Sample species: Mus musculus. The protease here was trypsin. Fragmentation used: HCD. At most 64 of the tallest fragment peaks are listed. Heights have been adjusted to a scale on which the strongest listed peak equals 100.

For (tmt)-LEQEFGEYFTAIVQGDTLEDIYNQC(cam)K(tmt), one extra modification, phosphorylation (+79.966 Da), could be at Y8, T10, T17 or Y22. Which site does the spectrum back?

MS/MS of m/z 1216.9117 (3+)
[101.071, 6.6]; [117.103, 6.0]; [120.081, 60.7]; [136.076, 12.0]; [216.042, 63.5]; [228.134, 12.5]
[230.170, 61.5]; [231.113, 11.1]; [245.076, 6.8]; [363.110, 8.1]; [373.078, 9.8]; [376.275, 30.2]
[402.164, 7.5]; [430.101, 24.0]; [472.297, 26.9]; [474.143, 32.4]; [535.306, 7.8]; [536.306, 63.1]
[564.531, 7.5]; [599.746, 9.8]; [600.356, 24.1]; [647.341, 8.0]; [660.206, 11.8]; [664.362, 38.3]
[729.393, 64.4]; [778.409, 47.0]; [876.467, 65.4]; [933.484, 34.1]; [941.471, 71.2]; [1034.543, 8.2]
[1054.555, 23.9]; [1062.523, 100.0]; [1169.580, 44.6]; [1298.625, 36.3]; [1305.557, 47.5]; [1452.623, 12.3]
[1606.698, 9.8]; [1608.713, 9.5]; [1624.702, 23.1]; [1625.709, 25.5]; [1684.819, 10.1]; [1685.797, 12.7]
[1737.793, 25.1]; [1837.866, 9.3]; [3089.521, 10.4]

Y8 is the site: (tmt)-LEQEFGEY(ph)FTAIVQGDTLEDIYNQC(cam)K(tmt). Y8 fits b8 at 1305.557 and b9 at 1452.623; the alternative, T10, fails to. The signal assigned to b8 at 1305.557, b11 at 1624.702 and b12 at 1737.793 is compatible with Y8 and not with T17. When tested against y5 at 941.471, y7 at 1169.580 and b8 at 1305.557, the placement at Y8 holds and the placement at Y22 does not.

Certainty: 99%
Fragment matches: y1 at 376.275, y2 at 536.306, y3 at 664.362, y4 at 778.409, y5 at 941.471, y6 at 1054.555, y7 at 1169.580, y8 at 1298.625, y12 at 1684.819, b2 at 472.297, b3 at 600.356, b4 at 729.393, b5 at 876.467, b6 at 933.484, b7 at 1062.523, b8 at 1305.557, b9 at 1452.623, b11 at 1624.702, b12 at 1737.793, y3-NH3 at 647.341, b11-H2O at 1606.698, internal-VQ at 228.134, internal-ED at 245.076, internal-EY(ph) at 373.078, internal-QGDT at 402.164, internal-GEY(ph) at 430.101, immonium Q at 101.071, immonium F at 120.081, immonium Y at 136.076, immonium Y(ph) at 216.042, tag ion at 230.170, b11 isotope at 1625.709